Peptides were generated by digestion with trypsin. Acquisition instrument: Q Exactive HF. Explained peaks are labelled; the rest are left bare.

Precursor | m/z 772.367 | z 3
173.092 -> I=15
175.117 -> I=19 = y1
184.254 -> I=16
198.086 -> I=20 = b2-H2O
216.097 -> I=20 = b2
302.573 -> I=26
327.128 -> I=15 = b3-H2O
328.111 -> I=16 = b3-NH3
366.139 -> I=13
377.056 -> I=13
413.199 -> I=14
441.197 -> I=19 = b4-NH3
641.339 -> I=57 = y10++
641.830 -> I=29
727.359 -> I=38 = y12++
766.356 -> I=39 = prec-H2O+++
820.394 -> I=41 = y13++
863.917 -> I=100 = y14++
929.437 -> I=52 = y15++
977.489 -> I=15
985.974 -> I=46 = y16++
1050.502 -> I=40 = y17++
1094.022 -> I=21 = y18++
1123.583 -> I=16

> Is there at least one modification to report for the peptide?
None to report.

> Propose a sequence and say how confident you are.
{"QSELMSWGDNFYRVPQTTR": "very strong"}